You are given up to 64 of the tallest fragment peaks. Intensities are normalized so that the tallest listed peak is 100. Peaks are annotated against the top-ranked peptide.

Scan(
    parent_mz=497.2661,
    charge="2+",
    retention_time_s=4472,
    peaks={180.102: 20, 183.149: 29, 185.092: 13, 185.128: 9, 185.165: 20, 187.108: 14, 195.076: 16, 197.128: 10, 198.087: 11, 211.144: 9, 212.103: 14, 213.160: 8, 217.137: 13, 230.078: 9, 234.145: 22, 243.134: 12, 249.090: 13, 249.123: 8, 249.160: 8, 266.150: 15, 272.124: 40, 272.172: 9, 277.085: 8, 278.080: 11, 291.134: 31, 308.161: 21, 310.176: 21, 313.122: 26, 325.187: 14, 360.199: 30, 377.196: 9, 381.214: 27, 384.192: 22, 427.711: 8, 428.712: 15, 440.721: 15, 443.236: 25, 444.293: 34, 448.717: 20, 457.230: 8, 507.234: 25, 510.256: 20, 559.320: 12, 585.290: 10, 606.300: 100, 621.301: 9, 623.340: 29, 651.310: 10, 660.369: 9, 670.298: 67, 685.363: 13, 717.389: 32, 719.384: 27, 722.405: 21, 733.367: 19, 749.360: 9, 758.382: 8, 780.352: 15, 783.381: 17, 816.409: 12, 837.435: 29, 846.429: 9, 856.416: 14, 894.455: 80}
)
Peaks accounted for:
y(2) +YK 310.176
y(3) +A 381.214
y(4) +E 510.256
y(5) +I 623.340
y(6) +V 722.405
y(7) +D 837.435
y(8) +G 894.455
b(3) +VGD 272.124
DVIE internal 457.230
ID: VGDVIEAYK
Probability correct: 99%
Modifications: none | Chemical formula: C45H72N10O15 | Calculated mass: 992.5179 Da | Precursor error: -0.2 ppm | Intensity explained: 22% | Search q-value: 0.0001 | Protein match: Translation initiation factor IF-2 (infB, Q8KFT1) | Precursor neutral mass: 992.518 Da

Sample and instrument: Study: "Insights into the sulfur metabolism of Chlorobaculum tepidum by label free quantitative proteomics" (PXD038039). The material is from Chlorobaculum tepidum TLS. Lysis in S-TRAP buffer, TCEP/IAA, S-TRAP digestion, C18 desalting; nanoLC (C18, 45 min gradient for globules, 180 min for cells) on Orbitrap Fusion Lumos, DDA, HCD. Sample details: material: whole cell lysate; time: 40 hours post incubation. For digestion, trypsin was used. Fragmented by HCD.